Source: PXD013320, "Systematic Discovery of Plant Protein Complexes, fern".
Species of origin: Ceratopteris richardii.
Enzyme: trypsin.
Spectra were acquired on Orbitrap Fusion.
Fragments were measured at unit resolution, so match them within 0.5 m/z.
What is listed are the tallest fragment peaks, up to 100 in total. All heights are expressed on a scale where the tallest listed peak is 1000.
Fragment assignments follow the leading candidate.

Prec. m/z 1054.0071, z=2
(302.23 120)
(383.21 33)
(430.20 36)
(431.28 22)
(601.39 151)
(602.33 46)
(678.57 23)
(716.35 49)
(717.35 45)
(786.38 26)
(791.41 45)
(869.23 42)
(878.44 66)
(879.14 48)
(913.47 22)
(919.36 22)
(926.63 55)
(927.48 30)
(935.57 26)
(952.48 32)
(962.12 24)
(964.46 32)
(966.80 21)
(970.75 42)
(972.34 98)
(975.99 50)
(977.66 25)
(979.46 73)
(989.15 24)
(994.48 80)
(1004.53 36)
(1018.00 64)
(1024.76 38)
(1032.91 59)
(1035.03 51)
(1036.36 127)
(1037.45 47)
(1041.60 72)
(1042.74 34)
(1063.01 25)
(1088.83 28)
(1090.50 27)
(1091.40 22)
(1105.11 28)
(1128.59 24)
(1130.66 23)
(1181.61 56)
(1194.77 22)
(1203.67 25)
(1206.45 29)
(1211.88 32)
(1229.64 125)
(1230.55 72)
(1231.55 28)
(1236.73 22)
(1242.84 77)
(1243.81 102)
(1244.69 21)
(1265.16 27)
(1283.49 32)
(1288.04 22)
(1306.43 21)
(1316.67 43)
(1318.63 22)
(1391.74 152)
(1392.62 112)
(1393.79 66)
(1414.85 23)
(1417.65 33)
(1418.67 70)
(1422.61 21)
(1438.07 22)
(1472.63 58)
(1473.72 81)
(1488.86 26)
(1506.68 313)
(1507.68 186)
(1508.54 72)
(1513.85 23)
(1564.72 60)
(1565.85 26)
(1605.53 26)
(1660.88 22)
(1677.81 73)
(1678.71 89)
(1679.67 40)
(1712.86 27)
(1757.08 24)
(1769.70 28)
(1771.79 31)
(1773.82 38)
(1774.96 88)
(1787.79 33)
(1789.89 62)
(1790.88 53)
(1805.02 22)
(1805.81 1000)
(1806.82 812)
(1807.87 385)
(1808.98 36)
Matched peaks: 302.23 y2 | 430.20 y3 | 431.28 b4 | 601.39 b6 | 602.33 b6 isotope | 716.35 b7 | 791.41 y6 | 878.44 y7 | 926.63 b9 | 927.48 b9 isotope | 979.46 y8 | 1041.60 b10 | 1042.74 b10 isotope | 1128.59 b11 | 1181.61 y10 | 1229.64 b12 | 1230.55 b12 isotope | 1316.67 b13 | 1391.74 y12 | 1392.62 y12 isotope | 1417.65 b14 | 1506.68 y13 | 1507.68 y13 isotope | 1564.72 b15 | 1565.85 b15 isotope | 1677.81 b16 | 1678.71 b16 isotope | 1773.82 y16 | 1787.79 b17-H2O | 1805.81 b17 | 1806.82 b17 isotope
Match: GIYPAVDPLDSTSTM(+15.99)LQPW, confident, 99%
Modifications: oxidation on M15 | Monoisotopic mass: 2105.9980 Da | Mass error: +0.8 ppm | Bonds covered: 13 of 18 | Measured neutral mass: 2106.000 Da | Order not fixed by the main ion series: G1-Y3, A5-V6, P8-L9, P18-W19